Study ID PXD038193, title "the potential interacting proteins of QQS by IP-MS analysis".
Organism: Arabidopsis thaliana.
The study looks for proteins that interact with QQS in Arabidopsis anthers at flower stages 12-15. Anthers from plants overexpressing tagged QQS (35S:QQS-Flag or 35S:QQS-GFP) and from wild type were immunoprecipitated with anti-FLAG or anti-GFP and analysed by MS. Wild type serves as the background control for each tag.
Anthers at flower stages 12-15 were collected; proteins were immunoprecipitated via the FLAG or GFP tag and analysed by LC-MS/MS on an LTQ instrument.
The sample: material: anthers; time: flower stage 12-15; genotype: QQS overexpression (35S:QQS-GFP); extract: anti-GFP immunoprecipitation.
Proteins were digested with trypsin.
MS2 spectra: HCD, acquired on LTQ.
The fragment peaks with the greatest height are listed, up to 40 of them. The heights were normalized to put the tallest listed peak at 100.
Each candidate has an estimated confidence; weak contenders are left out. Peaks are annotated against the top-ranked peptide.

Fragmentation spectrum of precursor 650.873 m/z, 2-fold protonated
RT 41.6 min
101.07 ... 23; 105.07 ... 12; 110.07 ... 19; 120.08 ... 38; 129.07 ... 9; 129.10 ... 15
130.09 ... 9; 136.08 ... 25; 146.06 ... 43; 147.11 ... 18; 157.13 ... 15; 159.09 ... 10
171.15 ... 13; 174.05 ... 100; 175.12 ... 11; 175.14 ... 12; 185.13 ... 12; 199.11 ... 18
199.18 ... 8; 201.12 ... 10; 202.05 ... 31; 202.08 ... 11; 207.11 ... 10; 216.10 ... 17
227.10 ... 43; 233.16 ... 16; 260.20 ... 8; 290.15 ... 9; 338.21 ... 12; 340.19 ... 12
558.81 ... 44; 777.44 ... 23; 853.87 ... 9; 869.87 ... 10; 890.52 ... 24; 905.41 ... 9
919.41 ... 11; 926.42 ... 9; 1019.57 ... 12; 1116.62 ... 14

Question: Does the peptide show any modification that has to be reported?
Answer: None.

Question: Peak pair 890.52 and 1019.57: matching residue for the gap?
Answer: Taking the difference yields 129.05, in agreement with glutamate (E), residue mass 129.04.

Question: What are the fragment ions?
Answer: y1-H2O (129.10), y1-NH3 (130.09), y1 (147.11), a2 (157.13), b2 (185.13), y2 (260.20), internal-PEI (340.19), y10++ (558.81), y7 (777.44), y8 (890.52), y9 (1019.57), y10 (1116.62)

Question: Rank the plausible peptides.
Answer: IAPEISTLSELK
Estimated confidence: 0.99

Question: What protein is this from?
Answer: Receptor-like kinase TMK4 (TMK4, Q9LK43), residues 77 to 88 (other genes whose proteins hold it: 3).

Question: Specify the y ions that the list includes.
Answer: y1, y2, y7, y8, y9 and y10.

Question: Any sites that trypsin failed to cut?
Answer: No.

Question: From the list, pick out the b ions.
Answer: b2.